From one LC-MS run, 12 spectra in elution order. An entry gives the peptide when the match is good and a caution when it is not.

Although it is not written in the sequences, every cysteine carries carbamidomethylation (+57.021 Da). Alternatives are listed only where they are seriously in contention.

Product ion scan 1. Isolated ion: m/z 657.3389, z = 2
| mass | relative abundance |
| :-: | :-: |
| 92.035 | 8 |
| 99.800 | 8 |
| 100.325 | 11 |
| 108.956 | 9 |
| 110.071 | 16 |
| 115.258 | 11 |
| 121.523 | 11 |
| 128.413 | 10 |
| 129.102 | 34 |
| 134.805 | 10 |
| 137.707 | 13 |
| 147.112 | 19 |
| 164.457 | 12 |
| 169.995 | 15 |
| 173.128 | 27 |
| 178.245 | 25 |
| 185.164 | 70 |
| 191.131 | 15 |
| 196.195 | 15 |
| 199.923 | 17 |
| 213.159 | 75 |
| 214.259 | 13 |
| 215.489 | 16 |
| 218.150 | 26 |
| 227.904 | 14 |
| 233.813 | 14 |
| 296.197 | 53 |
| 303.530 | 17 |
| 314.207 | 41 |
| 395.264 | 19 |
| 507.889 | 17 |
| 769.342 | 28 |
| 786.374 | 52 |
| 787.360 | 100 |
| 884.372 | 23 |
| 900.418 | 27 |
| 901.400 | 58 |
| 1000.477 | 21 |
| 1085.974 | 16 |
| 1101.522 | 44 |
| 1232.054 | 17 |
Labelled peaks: 147.112 y1; 218.150 y2; 787.360 y7; 901.400 y8; 1000.477 y9; 1101.522 y10; 213.159 b2; 314.207 b3; 129.102 y1-H2O; 769.342 y7-H2O; 884.372 y8-NH3; 296.197 b3-H2O; 395.264 b4-H2O; 185.164 a2
Candidates:
- VLTVNPNNEN(deam)AK: unlikely, 30%
- VLTVNPN(deam)NENAK: unlikely, 30%
- VLTVNPNN(deam)ENAK: unlikely, 25%
- VLTVN(deam)PNNENAK: unlikely, 10%
Same sequence; the site is what is uncertain.
Observed mass: 1312.663 Da

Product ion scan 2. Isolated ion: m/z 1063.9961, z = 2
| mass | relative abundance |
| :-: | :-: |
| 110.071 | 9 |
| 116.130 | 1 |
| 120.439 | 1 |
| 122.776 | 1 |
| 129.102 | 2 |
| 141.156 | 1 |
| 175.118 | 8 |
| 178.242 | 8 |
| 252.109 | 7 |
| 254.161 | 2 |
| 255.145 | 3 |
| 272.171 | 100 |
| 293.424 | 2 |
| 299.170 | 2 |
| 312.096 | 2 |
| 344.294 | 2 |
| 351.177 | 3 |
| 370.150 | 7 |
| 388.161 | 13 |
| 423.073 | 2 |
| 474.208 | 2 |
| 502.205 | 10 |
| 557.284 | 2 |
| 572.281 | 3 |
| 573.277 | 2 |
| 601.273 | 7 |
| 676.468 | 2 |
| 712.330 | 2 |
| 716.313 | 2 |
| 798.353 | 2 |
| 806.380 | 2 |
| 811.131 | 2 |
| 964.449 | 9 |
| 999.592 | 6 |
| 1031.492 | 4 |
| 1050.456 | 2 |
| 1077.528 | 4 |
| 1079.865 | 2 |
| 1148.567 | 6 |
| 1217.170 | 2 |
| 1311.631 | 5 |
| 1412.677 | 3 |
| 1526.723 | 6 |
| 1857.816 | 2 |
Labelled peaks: 175.118 y1; 272.171 y2; 572.281 y5; 806.380 y7; 964.449 y9; 1077.528 y10; 1148.567 y11; 1311.631 y12; 1412.677 y13; 1526.723 y14; 388.161 b3; 502.205 b4; 601.273 b5; 1050.456 b9; 254.161 y2-H2O; 255.145 y2-NH3; 474.208 y9-NH3²⁺; 370.150 b3-H2O; 798.353 b7-H2O; 573.277 b10-H2O²⁺; 110.071 immonium H
Candidates:
- SFH(ox)NVNTYAIGTYAANDPR: likely, 70%
Observed mass: 2125.978 Da

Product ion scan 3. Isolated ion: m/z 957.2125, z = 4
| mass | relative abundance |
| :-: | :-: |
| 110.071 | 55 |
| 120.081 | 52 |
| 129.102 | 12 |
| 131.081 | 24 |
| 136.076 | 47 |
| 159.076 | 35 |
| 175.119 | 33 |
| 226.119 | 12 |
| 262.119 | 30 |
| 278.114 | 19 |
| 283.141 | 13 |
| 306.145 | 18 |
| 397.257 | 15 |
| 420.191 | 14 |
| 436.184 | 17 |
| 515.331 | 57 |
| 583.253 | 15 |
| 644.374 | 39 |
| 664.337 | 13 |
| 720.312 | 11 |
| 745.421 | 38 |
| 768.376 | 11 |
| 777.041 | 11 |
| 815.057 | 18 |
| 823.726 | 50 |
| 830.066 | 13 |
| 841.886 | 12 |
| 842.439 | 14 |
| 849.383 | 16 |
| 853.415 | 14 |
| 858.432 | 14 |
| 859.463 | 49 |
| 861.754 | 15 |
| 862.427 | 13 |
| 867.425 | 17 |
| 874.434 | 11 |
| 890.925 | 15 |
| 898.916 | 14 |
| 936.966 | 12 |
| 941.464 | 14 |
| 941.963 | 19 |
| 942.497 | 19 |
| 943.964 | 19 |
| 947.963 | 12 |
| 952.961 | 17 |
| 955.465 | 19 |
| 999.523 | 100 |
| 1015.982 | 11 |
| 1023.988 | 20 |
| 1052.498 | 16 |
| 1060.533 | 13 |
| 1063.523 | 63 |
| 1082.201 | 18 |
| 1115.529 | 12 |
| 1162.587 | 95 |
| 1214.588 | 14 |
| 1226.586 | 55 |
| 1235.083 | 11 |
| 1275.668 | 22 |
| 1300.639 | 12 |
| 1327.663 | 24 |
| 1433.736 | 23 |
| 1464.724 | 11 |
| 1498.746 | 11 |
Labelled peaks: 175.119 y1; 515.331 y5; 644.374 y6; 745.421 y7; 859.463 y8; 1063.523 y10; 1226.586 y11; 159.076 b2; 306.145 b3; 420.191 b4; 720.312 b6; 849.383 b14²⁺; 898.916 b15²⁺; 955.465 b16²⁺; 1023.988 b17²⁺; 1052.498 b18²⁺; 777.041 b20³⁺; 1300.639 b23²⁺; 867.425 b23³⁺; 842.439 y8-NH3; 942.497 y9-CH4SO; 999.523 y10-CH4SO; 1162.587 y11-CH4SO; 1275.668 y12-CH4SO; 1433.736 y14-CH4SO; 853.415 y16-NH3²⁺; 1235.083 b22-H2O²⁺; 131.081 a2; 952.961 precursor-NH3⁴⁺; 226.119 int PQ; 262.119 int FN; 283.141 int GPQ; 110.071 immonium H; 120.081 immonium F; 136.076 immonium Y
Candidates:
- SAFNFH(ox)TYDIDRVDVLHGPQGTLYGM(ox)NTEGGLIR: likely, 65%
Observed mass: 3824.821 Da

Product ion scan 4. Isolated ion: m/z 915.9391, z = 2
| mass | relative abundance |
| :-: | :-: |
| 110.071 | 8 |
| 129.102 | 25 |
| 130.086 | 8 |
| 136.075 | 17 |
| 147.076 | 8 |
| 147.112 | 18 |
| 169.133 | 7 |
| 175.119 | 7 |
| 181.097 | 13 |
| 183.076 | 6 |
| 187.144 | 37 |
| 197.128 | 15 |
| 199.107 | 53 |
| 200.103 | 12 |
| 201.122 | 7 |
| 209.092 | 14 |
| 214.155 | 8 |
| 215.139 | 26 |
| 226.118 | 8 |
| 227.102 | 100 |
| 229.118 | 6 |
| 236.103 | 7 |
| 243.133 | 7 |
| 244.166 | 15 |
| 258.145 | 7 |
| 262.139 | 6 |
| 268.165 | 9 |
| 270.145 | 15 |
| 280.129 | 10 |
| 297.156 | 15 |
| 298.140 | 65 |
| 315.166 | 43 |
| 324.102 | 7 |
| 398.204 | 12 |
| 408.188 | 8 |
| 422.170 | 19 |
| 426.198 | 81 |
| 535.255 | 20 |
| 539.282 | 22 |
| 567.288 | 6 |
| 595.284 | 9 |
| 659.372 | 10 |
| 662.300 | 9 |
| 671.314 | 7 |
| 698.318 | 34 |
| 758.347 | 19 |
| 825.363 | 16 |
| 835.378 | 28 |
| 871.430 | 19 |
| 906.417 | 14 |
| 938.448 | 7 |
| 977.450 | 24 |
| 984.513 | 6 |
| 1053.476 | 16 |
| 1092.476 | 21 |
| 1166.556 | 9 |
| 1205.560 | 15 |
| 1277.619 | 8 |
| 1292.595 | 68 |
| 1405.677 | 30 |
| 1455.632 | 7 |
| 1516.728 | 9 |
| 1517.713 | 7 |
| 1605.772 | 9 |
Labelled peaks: 147.112 y1; 262.139 y2; 422.170 y3; 535.255 y4; 698.318 y5; 835.378 y6; 906.417 y7; 977.450 y8; 1092.476 y9; 1205.560 y10; 1292.595 y11; 1405.677 y12; 227.102 b2; 298.140 b3; 426.198 b4; 539.282 b5; 567.288 b11²⁺; 129.102 y1-H2O; 130.086 y1-NH3; 209.092 b2-H2O; 280.129 b3-H2O; 408.188 b4-H2O; 199.107 a2; 270.145 a3; 398.204 a4; 200.103 int AQ; 201.122 int IS; 229.118 int LD; 110.071 immonium H; 136.075 immonium Y
Candidates:
- (+26)-EAAQISLDAAHYLCDK: probable, 90%
Calculated mass: 1829.8618 Da; Intensity explained: 65%; Observed mass: 1829.864 Da; Order taken from the database: E1-A2

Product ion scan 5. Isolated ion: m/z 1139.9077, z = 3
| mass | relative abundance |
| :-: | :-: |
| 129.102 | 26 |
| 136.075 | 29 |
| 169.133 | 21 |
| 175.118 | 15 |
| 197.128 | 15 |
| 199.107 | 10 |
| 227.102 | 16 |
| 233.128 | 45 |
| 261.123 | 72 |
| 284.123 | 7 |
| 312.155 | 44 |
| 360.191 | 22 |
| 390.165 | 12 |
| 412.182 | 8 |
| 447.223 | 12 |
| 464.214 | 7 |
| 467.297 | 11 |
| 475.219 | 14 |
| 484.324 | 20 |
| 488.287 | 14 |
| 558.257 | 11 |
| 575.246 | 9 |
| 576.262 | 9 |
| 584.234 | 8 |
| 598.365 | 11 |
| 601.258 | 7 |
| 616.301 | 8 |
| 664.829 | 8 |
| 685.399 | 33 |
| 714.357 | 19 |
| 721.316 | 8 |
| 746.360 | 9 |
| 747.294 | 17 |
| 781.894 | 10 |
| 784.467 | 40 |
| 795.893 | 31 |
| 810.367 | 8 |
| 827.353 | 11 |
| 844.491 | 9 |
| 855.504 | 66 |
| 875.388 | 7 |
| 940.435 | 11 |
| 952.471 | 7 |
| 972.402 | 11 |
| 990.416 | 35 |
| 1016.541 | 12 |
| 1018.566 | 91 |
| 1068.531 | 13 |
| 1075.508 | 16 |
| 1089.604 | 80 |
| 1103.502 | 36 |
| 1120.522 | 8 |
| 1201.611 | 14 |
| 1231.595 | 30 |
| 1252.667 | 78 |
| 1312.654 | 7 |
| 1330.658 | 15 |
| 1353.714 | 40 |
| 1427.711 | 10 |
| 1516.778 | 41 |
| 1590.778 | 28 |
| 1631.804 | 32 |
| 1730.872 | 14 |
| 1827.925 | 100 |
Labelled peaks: 175.118 y1; 484.324 y4; 598.365 y5; 685.399 y6; 855.504 y8; 1018.566 y9; 1089.604 y10; 1252.667 y11; 1353.714 y12; 1516.778 y13; 1631.804 y14; 1730.872 y15; 1827.925 y16; 875.388 b8; 990.416 b9; 1103.502 b10; 1231.595 b11; 616.301 b11²⁺; 664.829 b12²⁺; 746.360 b13²⁺; 1590.778 b14; 795.893 b14²⁺; 467.297 y4-NH3; 972.402 b9-H2O; 1075.508 a10; 169.133 int VP-CO; 197.128 int VP; 199.107 int PT; 233.128 int PY-CO; 261.123 int PY; 312.155 int PVD; 360.191 int PYV; 475.219 int PVDY; 488.287 int KPYV; 576.262 int PVDYT; 136.075 immonium Y
Candidates:
- (carb)-YPTGKGNNDIKPYVPVDYTYAYVASNPIVR: possible, 60%
- YPTGK(carb)GNNDIKPYVPVDYTYAYVASNPIVR: unlikely, 10%
Same sequence; the site is what is uncertain.
Observed mass: 3416.701 Da

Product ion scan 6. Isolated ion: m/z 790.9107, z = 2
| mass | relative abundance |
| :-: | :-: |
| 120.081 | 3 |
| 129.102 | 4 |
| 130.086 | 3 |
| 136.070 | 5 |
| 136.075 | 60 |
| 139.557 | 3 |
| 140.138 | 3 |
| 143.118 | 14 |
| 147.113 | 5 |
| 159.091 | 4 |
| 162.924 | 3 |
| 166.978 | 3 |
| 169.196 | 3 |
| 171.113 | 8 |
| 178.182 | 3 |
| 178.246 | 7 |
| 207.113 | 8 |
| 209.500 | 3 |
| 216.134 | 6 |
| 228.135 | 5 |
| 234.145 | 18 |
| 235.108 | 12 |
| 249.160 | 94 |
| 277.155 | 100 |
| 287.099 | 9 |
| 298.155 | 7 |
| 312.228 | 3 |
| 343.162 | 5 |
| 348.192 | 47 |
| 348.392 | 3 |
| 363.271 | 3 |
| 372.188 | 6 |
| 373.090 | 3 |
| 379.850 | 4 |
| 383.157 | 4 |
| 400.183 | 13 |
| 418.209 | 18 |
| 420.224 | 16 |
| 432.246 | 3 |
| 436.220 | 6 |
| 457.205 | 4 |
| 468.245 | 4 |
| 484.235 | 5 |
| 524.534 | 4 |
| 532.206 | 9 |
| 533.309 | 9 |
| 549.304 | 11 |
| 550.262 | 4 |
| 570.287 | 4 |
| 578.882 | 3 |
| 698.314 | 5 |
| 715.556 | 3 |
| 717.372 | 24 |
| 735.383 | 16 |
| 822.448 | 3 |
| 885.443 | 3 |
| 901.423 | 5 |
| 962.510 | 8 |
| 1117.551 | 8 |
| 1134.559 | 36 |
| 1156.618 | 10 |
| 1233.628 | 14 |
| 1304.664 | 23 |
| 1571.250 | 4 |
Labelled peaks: 147.113 y1; 234.145 y2; 436.220 y3; 549.304 y4; 735.383 y5; 962.510 y7; 1134.559 y9; 1233.628 y10; 1304.664 y11; 277.155 b2; 348.192 b3; 129.102 y1-H2O; 130.086 y1-NH3; 216.134 y2-H2O; 418.209 y3-H2O; 717.372 y5-H2O; 249.160 a2; 143.118 int AV-CO; 171.113 int AV; 207.113 int YA-CO; 228.135 int NL; 235.108 int YA; 287.099 int GDN; 343.162 int DNL; 400.183 int GDNL; 136.075 immonium Y; 159.091 immonium W
Candidates:
- IYAVGDNLWLW(ox)SK: possible, 45%
- IYAVGDNLW(ox)LWSK: unlikely, 30%
Same sequence; the site is what is uncertain.
Observed mass: 1579.807 Da

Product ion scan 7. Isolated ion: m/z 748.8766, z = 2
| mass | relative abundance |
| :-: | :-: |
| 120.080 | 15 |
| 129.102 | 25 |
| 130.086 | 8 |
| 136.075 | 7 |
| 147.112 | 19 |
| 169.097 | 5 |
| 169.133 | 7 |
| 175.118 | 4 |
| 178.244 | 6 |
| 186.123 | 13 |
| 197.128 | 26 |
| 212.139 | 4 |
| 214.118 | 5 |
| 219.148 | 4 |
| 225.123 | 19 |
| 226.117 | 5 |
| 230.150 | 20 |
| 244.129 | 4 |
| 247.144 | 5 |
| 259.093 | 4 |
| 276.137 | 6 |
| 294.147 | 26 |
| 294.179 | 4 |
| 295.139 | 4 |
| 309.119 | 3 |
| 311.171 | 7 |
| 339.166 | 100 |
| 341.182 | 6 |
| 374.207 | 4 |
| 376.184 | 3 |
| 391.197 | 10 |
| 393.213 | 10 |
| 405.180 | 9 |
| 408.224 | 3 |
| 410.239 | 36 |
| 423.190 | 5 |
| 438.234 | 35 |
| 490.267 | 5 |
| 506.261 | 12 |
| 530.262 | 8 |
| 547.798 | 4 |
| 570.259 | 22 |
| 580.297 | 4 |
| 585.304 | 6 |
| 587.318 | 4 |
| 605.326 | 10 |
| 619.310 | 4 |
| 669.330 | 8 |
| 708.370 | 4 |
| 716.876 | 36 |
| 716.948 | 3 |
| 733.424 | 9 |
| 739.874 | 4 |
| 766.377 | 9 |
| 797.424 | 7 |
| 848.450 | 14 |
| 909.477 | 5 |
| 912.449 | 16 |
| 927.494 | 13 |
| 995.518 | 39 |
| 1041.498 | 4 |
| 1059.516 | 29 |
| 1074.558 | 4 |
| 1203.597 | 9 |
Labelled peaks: 147.112 y1; 294.147 y2; 423.190 y3; 570.259 y4; 669.330 y5; 797.424 y6; 912.449 y7; 1059.516 y8; 530.262 y8²⁺; 225.123 b2; 339.166 b3; 438.234 b4; 585.304 b5; 927.494 b8; 1074.558 b9; 1203.597 b10; 129.102 y1-H2O; 130.086 y1-NH3; 230.150 y2-CH4SO; 276.137 y2-H2O; 405.180 y3-H2O; 506.261 y4-CH4SO; 605.326 y5-CH4SO; 733.424 y6-CH4SO; 848.450 y7-CH4SO; 995.518 y8-CH4SO; 1041.498 y8-H2O; 909.477 b8-H2O; 197.128 a2; 311.171 a3; 410.239 a4; 716.876 precursor-CH4SO²⁺; 739.874 precursor-H2O²⁺; 186.123 int NV-CO; 214.118 int NV; 219.148 int VF-CO; 244.129 int DK; 247.144 int VF; 376.184 int VFE; 391.197 int FDK; 490.267 int VFDK; 120.080 immonium F
Candidates:
- (pyro)-EINVFDKVFEM(ox)K: likely, 75%
Observed mass: 1495.739 Da

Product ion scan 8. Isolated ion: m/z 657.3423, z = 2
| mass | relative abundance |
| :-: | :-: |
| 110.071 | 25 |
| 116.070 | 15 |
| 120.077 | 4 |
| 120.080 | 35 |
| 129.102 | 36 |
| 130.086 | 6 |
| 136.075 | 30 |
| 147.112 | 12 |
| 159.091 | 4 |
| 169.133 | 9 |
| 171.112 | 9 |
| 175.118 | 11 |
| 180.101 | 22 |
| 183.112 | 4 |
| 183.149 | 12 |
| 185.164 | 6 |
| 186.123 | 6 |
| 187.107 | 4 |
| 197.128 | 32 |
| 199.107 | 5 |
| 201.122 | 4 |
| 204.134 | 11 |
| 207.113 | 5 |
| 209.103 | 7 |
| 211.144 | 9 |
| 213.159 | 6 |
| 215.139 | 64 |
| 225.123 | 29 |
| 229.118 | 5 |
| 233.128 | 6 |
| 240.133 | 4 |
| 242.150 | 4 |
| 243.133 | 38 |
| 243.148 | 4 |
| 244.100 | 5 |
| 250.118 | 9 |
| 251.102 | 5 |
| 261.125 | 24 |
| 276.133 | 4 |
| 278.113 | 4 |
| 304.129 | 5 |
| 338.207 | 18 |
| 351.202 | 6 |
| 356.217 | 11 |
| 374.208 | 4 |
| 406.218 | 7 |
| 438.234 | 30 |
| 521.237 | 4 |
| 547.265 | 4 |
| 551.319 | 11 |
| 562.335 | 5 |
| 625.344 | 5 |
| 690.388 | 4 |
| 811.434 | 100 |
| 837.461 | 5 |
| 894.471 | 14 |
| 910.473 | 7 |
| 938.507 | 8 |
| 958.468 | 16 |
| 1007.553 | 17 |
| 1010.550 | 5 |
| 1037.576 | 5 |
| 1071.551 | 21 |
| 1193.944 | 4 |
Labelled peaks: 147.112 y1; 204.134 y2; 351.202 y3; 438.234 y4; 551.319 y5; 811.434 y7; 406.218 y7²⁺; 958.468 y8; 1071.551 y9; 243.133 b2; 356.217 b3; 129.102 y1-H2O; 130.086 y1-NH3; 186.123 y2-H2O; 187.107 y2-NH3; 894.471 y8-CH4SO; 1007.553 y9-CH4SO; 225.123 b2-H2O; 338.207 b3-H2O; 116.070 a1; 215.139 a2; 625.344 precursor-CH4SO²⁺; 183.112 int IS-H2O; 185.164 int VL-CO; 201.122 int IS; 213.159 int VL; 261.125 int LM(ox); 374.208 int PYI; 521.237 int LM(ox)PY; 120.080 immonium F; 136.075 immonium Y
Candidates:
- (ac)-TVLM(ox)PYISFGK: likely, 65%
Observed mass: 1312.670 Da

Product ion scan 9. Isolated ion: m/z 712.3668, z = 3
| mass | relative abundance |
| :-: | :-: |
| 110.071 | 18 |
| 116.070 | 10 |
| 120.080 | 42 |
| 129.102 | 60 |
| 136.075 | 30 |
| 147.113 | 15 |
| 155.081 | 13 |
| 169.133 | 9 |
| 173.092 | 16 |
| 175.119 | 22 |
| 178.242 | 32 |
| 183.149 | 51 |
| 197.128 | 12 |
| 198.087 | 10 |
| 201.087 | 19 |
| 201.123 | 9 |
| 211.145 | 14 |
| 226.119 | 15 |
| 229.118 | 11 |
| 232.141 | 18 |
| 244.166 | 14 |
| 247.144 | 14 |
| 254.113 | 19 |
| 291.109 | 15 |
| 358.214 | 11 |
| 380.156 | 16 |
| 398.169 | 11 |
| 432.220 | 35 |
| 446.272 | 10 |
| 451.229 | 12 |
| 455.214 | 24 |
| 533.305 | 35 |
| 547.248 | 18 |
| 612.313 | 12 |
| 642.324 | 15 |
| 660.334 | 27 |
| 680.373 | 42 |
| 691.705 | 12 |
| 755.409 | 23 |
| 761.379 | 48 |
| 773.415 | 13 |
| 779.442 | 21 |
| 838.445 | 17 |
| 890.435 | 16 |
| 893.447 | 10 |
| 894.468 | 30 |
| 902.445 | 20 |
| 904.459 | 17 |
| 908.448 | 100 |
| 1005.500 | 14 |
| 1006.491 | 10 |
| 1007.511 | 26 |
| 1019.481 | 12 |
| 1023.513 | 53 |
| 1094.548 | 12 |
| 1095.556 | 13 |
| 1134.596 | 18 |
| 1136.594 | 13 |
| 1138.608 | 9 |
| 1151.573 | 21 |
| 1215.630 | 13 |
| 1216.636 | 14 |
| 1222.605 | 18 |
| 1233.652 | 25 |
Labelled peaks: 175.119 y1; 232.141 y2; 446.272 y4; 533.305 y5; 680.373 y6; 779.442 y7; 894.468 y8; 1023.513 y9; 1136.594 y10; 1233.652 y11; 173.092 b2; 642.324 b6; 755.409 b7; 902.445 b8; 1005.500 y9-H2O; 1006.491 y9-NH3; 1215.630 y11-H2O; 155.081 b2-H2O; 838.445 b8-CH4SO; 1095.556 b10-NH3; 612.313 b11-H2O²⁺; 893.447 b16-NH3²⁺; 358.214 int PFL; 455.214 int PIED; 120.080 immonium F; 1216.636 y11-H2O 13C
Candidates:
- ATD(-h2o)KPFLM(ox)PIEDVFSITGR: likely, 70%
- AT(-h2o)DKPFLM(ox)PIEDVFSITGR: unlikely, 10%
Same sequence; the site is what is uncertain.
Observed mass: 2134.079 Da

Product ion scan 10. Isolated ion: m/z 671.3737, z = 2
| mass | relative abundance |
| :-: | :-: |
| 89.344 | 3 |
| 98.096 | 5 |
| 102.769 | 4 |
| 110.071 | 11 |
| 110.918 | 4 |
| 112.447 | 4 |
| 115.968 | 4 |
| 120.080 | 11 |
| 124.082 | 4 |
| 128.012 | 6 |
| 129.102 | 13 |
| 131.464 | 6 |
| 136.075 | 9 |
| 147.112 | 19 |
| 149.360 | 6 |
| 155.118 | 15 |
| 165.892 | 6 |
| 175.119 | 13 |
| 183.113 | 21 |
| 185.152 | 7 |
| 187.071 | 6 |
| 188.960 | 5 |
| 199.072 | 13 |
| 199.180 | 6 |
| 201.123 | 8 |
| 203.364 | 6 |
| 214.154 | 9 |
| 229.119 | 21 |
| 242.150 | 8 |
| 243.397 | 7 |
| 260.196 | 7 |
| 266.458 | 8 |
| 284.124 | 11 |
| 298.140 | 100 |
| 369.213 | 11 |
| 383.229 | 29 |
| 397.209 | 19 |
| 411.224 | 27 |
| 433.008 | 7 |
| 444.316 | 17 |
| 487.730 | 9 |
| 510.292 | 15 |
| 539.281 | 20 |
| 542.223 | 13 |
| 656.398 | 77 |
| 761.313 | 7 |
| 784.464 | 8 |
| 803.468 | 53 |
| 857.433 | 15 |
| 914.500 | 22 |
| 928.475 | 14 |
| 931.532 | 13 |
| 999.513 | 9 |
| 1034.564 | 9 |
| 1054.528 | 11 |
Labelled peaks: 147.112 y1; 260.196 y2; 444.316 y4; 656.398 y6; 803.468 y7; 931.532 y8; 183.113 b2; 298.140 b3; 411.224 b4; 539.281 b5; 129.102 y1-H2O; 914.500 y8-NH3; 98.096 a1; 155.118 a2; 383.229 a4; 187.071 int DA; 201.123 int DL-CO; 214.154 int LQ-CO; 229.119 int DL; 242.150 int LQ; 284.124 int PDA; 397.209 int PDAL; 510.292 int PDALL; 120.080 immonium F
Candidates:
- (+26)-VGDLQFPDALLK: probable, 90%
Calculated mass: 1340.7340 Da; Intensity explained: 69%; Observed mass: 1340.733 Da; Order taken from the database: V1-G2, P7-D8, A9-L10

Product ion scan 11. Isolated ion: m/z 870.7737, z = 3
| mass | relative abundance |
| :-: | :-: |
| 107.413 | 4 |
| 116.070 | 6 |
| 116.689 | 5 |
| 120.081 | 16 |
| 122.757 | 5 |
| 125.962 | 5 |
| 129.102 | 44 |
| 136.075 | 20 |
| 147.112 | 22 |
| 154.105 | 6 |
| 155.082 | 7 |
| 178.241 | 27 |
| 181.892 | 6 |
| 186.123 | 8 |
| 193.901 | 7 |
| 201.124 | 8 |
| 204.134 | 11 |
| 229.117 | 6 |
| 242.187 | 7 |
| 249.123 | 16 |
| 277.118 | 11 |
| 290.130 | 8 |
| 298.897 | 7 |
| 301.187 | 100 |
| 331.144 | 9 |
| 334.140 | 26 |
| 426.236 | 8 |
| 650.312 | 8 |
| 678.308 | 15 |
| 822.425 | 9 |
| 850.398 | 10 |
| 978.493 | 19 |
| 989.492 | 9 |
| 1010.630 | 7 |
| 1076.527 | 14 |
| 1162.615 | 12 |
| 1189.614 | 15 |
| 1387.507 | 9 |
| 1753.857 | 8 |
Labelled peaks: no assignments
Candidates: unassigned
Observed mass: 2609.299 Da

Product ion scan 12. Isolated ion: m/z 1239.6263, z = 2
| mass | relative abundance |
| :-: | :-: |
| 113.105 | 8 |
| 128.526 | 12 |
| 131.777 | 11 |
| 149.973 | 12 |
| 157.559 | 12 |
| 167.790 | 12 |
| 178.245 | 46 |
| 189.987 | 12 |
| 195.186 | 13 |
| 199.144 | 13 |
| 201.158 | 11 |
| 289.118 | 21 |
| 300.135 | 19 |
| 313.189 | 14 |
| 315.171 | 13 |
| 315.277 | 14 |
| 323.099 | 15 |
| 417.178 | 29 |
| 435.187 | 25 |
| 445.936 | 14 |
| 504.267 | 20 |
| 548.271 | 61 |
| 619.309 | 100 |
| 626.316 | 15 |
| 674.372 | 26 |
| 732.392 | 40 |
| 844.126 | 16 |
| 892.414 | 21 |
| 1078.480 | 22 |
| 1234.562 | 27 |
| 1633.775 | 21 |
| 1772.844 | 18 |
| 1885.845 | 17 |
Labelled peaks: 504.267 y4; 674.372 y6; 1078.480 y9; 1234.562 y11; 1633.775 y15; 435.187 b3; 548.271 b4; 619.309 b5; 732.392 b6; 289.118 b2-H2O; 417.178 b3-H2O; 313.189 int QLA
Candidates:
- (ac)-YTQLALISAIQGVEDCGIDLEK: possible, 40%
Observed mass: 2477.238 Da

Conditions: Source organism: Prevotella intermedia ATCC 25611 = DSM 20706. The study characterises C-terminal glycosylation and signal cleavage of type IX secretion system cargo proteins in Prevotella intermedia, which carry short or long C-terminal signal domains. Membrane and outer membrane vesicle fractions were partially deglycosylated, separated by SDS-PAGE into gel segments and analysed by LC-MS/MS; culture fluid proteins below 10 kDa were analysed to locate cleavage sites. Conditions of this sample: strain: ATCC 25611; medium: brain-heart infusion and tryptic soy broth with hemin, vitamin K and cysteine; time: 24 h growth. Proteolysis was carried out with trypsin. Instrument: Orbitrap Fusion Lumos.